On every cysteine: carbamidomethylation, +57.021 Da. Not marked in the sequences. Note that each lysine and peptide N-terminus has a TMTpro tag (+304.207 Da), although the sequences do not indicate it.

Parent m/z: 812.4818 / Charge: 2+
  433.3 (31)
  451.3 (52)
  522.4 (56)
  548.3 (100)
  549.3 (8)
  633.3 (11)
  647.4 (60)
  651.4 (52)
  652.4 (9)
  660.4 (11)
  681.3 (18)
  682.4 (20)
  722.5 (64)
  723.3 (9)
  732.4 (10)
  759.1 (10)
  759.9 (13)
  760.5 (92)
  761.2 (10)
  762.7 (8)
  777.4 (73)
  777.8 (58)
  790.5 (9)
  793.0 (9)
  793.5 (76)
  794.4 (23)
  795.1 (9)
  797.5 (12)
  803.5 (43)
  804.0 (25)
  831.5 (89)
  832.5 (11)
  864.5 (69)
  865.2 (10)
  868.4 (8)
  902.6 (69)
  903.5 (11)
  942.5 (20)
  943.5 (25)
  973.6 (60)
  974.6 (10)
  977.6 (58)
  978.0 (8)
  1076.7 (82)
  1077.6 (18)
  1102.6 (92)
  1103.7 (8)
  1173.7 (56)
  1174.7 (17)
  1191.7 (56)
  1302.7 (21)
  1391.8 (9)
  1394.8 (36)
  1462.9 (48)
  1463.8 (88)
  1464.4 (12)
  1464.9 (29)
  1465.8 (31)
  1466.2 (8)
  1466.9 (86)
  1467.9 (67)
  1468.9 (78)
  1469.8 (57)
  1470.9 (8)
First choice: QDVLAAAEAK (very high, 99%)
Molecular formula: C59[13C]14H124N14[15N]4O22
Theoretical neutral mass: 1622.9489 Da
Error: +0.1 ppm
Cleavages seen: 9 of 9
Order not shown by the fragments: none
Marked peaks:
  433.3 (31) b1
  451.3 (52) y1
  522.4 (56) y2
  548.3 (100) b2
  549.3 (8) b2 M+1
  633.3 (11) n/a
  647.4 (60) b3
  651.4 (52) y3
  652.4 (9) y3 M+1
  660.4 (11) n/a
  681.3 (18) n/a
  682.4 (20) n/a
  722.5 (64) y4
  723.3 (9) y4 M+1
  732.4 (10) a4
  759.1 (10) n/a
  759.9 (13) n/a
  760.5 (92) b4
  761.2 (10) n/a
  762.7 (8) n/a
  777.4 (73) n/a
  777.8 (58) n/a
  790.5 (9) n/a
  793.0 (9) n/a
  793.5 (76) y5
  794.4 (23) y5 M+1
  795.1 (9) n/a
  797.5 (12) n/a
  803.5 (43) prec-18^2
  804.0 (25) n/a
  831.5 (89) b5
  832.5 (11) b5 M+1
  864.5 (69) y6
  865.2 (10) n/a
  868.4 (8) n/a
  902.6 (69) b6
  903.5 (11) b6 M+1
  942.5 (20) n/a
  943.5 (25) n/a
  973.6 (60) b7
  974.6 (10) b7 M+1
  977.6 (58) y7
  978.0 (8) n/a
  1076.7 (82) y8
  1077.6 (18) y8 M+1
  1102.6 (92) b8
  1103.7 (8) b8 M+1
  1173.7 (56) b9
  1174.7 (17) n/a
  1191.7 (56) y9
  1302.7 (21) n/a
  1391.8 (9) n/a
  1394.8 (36) n/a
  1462.9 (48) n/a
  1463.8 (88) n/a
  1464.4 (12) n/a
  1464.9 (29) n/a
  1465.8 (31) n/a
  1466.2 (8) n/a
  1466.9 (86) n/a
  1467.9 (67) n/a
  1468.9 (78) n/a
  1469.8 (57) n/a
  1470.9 (8) n/a

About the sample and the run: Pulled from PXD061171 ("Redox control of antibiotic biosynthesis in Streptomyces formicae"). Material from Streptomyces formicae was analysed. Conditions of this sample: material: whole-cell biomass; medium: SFM agar; time: 5 days growth. Enzyme: trypsin. Data were collected with CID fragmentation on Orbitrap Eclipse. The fragment scans are low resolution (about ±0.5 m/z).